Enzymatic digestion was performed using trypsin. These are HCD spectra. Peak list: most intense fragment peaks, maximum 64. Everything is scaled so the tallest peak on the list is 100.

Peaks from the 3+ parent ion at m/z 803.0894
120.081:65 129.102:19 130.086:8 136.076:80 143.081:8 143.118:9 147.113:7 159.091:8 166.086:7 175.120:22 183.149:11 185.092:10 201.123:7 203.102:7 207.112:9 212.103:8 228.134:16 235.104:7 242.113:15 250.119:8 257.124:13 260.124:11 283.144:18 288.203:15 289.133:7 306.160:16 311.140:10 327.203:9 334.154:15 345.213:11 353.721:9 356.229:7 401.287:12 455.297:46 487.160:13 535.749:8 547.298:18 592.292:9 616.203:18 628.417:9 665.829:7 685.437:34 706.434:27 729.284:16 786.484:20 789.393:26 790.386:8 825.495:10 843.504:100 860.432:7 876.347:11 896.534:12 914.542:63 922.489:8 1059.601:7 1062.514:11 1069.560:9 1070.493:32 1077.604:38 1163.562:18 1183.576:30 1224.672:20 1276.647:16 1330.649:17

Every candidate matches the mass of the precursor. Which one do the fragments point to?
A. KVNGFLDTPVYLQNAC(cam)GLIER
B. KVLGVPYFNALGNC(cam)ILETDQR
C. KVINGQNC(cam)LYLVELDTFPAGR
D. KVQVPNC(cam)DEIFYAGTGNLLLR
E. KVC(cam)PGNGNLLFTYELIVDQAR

Pick D, KVQVPNC(cam)DEIFYAGTGNLLLR.

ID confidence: 0.99
Assignments:
| m/z | ion |
|---|---|
| 120.081 | imm F |
| 136.076 | imm Y |
| 175.120 | y1+ |
| 212.103 | PN internal |
| 228.134 | VQ internal |
| 283.144 | FY-CO internal |
| 288.203 | y2+ |
| 311.140 | FY internal |
| 327.203 | VQV internal |
| 356.229 | b3+ |
| 401.287 | y3+ |
| 455.297 | b4+ |
| 487.160 | PNC(cam)D internal |
| 535.749 | b9++ |
| 592.292 | b10++ |
| 616.203 | PNC(cam)DE internal |
| 628.417 | y5+ |
| 665.829 | b11++ |
| 685.437 | y6+ |
| 729.284 | PNC(cam)DEI internal |
| 786.484 | y7+ |
| 825.495 | y8-H2O+ |
| 843.504 | y8+ |
| 896.534 | y9-H2O+ |
| 914.542 | y9+ |
| 1059.601 | y10-H2O+ |
| 1070.493 | b9+ |
| 1077.604 | y10+ |
| 1183.576 | b10+ |
| 1224.672 | y11+ |
| 1330.649 | b11+ |